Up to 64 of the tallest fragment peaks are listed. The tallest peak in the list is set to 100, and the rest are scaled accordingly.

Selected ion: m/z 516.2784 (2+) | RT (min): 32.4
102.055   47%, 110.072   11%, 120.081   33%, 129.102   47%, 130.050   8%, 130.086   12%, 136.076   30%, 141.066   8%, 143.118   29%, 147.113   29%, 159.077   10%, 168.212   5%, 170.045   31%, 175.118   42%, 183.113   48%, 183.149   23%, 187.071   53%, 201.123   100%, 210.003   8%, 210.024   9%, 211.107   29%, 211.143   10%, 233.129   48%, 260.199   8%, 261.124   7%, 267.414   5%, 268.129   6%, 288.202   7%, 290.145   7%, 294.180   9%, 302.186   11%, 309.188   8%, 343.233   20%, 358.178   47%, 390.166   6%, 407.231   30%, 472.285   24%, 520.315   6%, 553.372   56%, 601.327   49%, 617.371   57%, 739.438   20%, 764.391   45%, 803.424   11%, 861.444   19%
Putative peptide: EVGEPIM(+15.99)IK
How sure: 0.99
Alternatives: none found
Formula: C45H78N10O15S; Error: +5.2 ppm; Matched intensity: 47%; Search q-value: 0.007; Order not shown by the fragments: E1-V2, G3-E4
Interpreted peaks:
102.055   47% a1, 110.072   11% ?, 120.081   33% ?, 129.102   47% y1-H2O, 130.050   8% ?, 130.086   12% y1-NH3, 136.076   30% ?, 141.066   8% ?, 143.118   29% ?, 147.113   29% y1, 159.077   10% ?, 168.212   5% ?, 170.045   31% ?, 175.118   42% ?, 183.113   48% ?, 183.149   23% ?, 187.071   53% ?, 201.123   100% a2, 210.003   8% ?, 210.024   9% ?, 211.107   29% b2-H2O, 211.143   10% ?, 233.129   48% ?, 260.199   8% y2, 261.124   7% ?, 267.414   5% ?, 268.129   6% b3-H2O, 288.202   7% ?, 290.145   7% ?, 294.180   9% ?, 302.186   11% ?, 309.188   8% y5^2+, 343.233   20% y3-CH4SO, 358.178   47% int. PIM(+15.99), 390.166   6% ?, 407.231   30% y3, 472.285   24% ?, 520.315   6% y4, 553.372   56% y5-CH4SO, 601.327   49% ?, 617.371   57% y5, 739.438   20% y7-CH4SO, 764.391   45% ?, 803.424   11% y7, 861.444   19% ?

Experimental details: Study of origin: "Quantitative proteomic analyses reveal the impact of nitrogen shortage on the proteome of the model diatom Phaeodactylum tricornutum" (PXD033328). Material from Phaeodactylum tricornutum was analysed. Recorded for this sample: strain: Pt1 CCMP2561; material: cells; time: 7 days. The enzyme used for digestion was trypsin. Instrument = Q Exactive HF; fragmentation = HCD.